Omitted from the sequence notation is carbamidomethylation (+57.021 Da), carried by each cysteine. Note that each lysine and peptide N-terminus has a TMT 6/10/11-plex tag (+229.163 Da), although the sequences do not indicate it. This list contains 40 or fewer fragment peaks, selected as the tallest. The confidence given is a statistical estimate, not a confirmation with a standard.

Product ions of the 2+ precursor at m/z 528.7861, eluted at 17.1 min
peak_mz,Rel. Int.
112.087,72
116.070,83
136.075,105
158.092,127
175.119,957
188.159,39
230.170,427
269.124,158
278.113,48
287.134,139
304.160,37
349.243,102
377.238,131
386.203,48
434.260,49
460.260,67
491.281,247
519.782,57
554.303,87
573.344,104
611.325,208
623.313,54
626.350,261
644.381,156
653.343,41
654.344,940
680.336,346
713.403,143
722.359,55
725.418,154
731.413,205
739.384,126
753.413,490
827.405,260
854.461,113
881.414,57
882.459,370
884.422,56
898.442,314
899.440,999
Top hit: FGGYVER
How sure: 99%
Other contenders: none
Modifications: only the fixed ones | Monoisotopic mass: 1055.5603 Da | Mass error: -2.5 ppm | Matched intensity: 63% | Bonds covered: 6 of 6 | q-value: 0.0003 | Organism: Chaetomium thermophilum | Neutral mass: 1055.558 Da | Residues the ladder does not order: none
Identified fragments:
| m/z | ion |
|---|---|
| 175.12 | y1 |
| 654.34 | b4 |
| 753.41 | b5 |
| 230.17 | whole tag |
| 882.46 | b6 |
| 680.34 | y6 |
| 626.35 | a4 |
| 491.28 | b3 |
| 725.42 | a5 |
| 287.13 | y2-NH3 |
| 377.24 | b1 |
| 158.09 | y1-NH3 |
| 854.46 | a6 |
| 136.08 | Imm-Y |
| 349.24 | a1 |
| 112.09 | Imm-R-NH3 |
| 519.78 | precursor-H2O²⁺ |
| 623.31 | y5 |
| 434.26 | b2 |
| 386.20 | y3-NH3 |
| 278.11 | GGY internal |
| 304.16 | y2 |

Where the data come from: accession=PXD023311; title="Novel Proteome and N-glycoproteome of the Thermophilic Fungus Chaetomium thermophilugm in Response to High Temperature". Sampled organism(s): Thermochaetoides thermophila. Recorded for this sample: strain: CGMCC 3.17990; material: mycelium; medium: CCM medium; time: 3 days growth; temperature: 30, 50 and 55 °C mixed in one TMT set; fraction: 6. The digestion used trypsin. Tandem mass spectra were obtained on Q Exactive Plus by means of HCD fragmentation.